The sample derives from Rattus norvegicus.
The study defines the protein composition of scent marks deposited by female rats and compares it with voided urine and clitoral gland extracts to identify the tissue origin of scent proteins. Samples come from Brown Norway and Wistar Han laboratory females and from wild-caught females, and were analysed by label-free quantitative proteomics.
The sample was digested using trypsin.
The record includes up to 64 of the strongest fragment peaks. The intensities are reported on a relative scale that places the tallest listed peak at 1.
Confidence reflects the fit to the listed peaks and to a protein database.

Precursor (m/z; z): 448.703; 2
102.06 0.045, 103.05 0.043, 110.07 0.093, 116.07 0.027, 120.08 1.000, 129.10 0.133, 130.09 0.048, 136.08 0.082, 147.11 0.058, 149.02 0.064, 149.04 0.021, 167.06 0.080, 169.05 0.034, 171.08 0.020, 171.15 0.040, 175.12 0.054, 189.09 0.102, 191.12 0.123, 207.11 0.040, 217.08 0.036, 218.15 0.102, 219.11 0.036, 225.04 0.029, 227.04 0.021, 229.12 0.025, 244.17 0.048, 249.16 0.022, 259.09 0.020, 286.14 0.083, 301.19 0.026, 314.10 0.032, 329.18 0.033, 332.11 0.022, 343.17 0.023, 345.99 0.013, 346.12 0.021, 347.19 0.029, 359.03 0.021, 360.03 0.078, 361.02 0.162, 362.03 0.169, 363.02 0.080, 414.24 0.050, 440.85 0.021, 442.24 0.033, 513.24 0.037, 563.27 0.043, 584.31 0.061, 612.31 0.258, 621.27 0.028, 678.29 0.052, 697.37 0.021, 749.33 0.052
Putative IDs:
1) FADSEEAK [very likely]
Mods: none
Chemical formula: C38H57N9O16
Theoretical neutral mass: 895.3923 Da
Bond coverage: 6 of 7
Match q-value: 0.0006
Precursor neutral mass: 895.391 Da
Order not fixed by the main ion series: S4-E5
Ion assignments: 102.06 -> immonium E; 120.08 -> immonium F; 129.10 -> y1-H2O; 130.09 -> y1-NH3; 147.11 -> y1; 189.09 -> internal SE-CO; 191.12 -> a2; 217.08 -> internal SE; 218.15 -> y2; 219.11 -> b2; 259.09 -> internal EE; 314.10 -> internal DSE-H2O; 329.18 -> y3-H2O; 332.11 -> internal DSE; 346.12 -> internal SEE; 347.19 -> y3; 563.27 -> y5; 678.29 -> y6; 749.33 -> y7